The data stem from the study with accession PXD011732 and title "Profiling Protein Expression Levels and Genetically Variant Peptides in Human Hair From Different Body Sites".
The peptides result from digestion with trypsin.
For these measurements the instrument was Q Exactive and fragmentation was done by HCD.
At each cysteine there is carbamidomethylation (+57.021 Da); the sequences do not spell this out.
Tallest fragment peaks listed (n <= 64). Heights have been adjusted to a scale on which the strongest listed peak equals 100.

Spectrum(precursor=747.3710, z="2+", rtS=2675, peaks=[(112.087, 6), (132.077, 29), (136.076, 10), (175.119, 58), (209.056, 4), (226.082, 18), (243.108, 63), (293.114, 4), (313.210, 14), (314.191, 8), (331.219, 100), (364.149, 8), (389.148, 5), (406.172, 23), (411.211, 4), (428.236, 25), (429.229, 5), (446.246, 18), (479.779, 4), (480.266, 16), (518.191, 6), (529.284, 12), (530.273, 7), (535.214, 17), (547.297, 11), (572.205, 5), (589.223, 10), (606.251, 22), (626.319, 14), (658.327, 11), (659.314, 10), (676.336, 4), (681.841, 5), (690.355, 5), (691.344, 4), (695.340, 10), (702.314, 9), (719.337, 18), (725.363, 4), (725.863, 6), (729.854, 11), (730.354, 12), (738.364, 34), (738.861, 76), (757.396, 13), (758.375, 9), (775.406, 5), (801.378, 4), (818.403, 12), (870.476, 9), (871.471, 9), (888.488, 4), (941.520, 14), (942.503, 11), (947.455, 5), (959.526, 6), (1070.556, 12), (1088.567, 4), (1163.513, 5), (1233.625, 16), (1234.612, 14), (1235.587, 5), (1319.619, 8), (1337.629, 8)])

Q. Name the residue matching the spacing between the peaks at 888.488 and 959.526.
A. Between the peaks lies a gap of 71.038, matching alanine (A), for which the residue mass is 71.037.

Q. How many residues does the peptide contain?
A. The peptide has 12 residues.

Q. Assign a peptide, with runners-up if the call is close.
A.
#1 NQYEALVETN(+0.98)RR (99%)

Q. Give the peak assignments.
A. 112.087 -> imm(R-NH3) | 136.076 -> imm(Y) | 175.119 -> y1 | 226.082 -> b2-NH3 | 243.108 -> b2 | 293.114 -> internal YE | 313.210 -> y2-H2O | 314.191 -> y2-NH3 | 331.219 -> y2 | 364.149 -> internal YEA | 389.148 -> b3-NH3 | 406.172 -> b3 | 428.236 -> y3-H2O | 446.246 -> y3 | 480.266 -> y8^2 | 518.191 -> b4-NH3 | 529.284 -> y4-H2O | 530.273 -> y4-NH3 | 535.214 -> b4 | 547.297 -> y4 | 589.223 -> b5-NH3 | 606.251 -> b5 | 626.319 -> y10^2 | 658.327 -> y5-H2O | 659.314 -> y5-NH3 | 676.336 -> y5 | 681.841 -> y11-NH3^2 | 690.355 -> y11^2 | 691.344 -> a6 | 702.314 -> b6-NH3 | 719.337 -> b6 | 738.364 -> precursor-H2O^2 | 738.861 -> precursor-NH3^2 | 757.396 -> y6-H2O | 758.375 -> y6-NH3 | 775.406 -> y6 | 801.378 -> b7-NH3 | 818.403 -> b7 | 870.476 -> y7-H2O | 871.471 -> y7-H2O M+1 | 888.488 -> y7 | 941.520 -> y8-H2O | 942.503 -> y8-NH3 | 959.526 -> y8 | 1070.556 -> y9-H2O | 1088.567 -> y9 | 1163.513 -> b10 | 1233.625 -> y10-H2O | 1234.612 -> y10-NH3 | 1319.619 -> b11